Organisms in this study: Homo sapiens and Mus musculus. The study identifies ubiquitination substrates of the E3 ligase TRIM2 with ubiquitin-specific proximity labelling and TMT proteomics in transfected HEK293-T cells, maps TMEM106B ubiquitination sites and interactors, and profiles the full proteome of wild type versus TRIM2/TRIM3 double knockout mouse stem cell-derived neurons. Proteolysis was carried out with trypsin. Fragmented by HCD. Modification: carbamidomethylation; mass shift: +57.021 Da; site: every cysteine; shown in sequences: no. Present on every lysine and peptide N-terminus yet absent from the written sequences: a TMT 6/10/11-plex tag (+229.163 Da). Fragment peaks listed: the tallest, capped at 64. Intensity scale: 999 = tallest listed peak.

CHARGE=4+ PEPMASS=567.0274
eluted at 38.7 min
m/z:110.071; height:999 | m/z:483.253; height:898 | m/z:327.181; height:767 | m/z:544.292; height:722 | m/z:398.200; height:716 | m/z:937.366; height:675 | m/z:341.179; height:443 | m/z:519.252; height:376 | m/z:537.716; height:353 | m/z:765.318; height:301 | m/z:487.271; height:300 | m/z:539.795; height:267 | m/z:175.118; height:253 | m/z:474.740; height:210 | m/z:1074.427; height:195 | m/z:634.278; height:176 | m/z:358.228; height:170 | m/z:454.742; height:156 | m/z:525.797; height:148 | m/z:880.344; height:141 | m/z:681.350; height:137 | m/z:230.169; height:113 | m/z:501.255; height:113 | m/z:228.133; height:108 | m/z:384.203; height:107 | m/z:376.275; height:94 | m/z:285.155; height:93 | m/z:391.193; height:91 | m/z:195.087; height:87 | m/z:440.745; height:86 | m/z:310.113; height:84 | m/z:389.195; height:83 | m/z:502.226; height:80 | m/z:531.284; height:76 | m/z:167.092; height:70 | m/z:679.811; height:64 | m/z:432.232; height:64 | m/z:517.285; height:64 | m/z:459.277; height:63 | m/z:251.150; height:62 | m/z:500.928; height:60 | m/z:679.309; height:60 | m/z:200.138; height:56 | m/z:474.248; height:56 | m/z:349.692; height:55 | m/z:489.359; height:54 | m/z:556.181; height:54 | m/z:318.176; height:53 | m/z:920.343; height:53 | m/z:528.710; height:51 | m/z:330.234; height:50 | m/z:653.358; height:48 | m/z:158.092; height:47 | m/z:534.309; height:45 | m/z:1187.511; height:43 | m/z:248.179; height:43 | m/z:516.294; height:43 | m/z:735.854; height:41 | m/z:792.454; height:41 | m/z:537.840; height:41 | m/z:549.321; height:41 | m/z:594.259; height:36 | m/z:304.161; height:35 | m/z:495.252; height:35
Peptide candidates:
#1 QEGHNLGLLHGDMDQSER (prob. 99%)
Elemental formula: C90[13C]4H150N29[15N]O33S; Precursor error: -0.1 ppm; Intensity explained: 83%; Cleavages seen: 17 of 17; Order not shown by the fragments: none
Identified fragments: 110.071: immonium H, 158.092: y1-NH3, 167.092: GH-CO internal, 175.118: y1, 195.087: GH internal, 200.138: NL-CO internal, 228.133: NL internal, 230.169: cleaved tag, 251.150: LH internal, 285.155: NLG internal, 304.161: y2, 310.113: HGD internal, 330.234: a1, 341.179: b4^2+, 358.228: b1, 389.195: b5-H2O^2+, 391.193: y3, 398.200: b5^2+, 454.742: b6^2+, 459.277: a2, 474.248: b7-H2O^2+, 474.740: b7-NH3^2+, 483.253: b7^2+, 487.271: b2, 500.928: b12^3+, 502.226: y4-NH3, 516.294: a3, 519.252: y4, 528.710: y9-H2O^2+, 531.284: b8-NH3^2+, 537.716: y9^2+, 539.795: b8^2+, 544.292: b3, 594.259: y10^2+, 634.278: y5, 653.358: a4, 679.309: y12^2+, 679.811: y12^2+ M+1, 681.350: b4, 735.854: y13^2+, 765.318: y6, 880.344: y7, 920.343: y8-NH3, 937.366: y8, 1074.427: y9, 1187.511: y10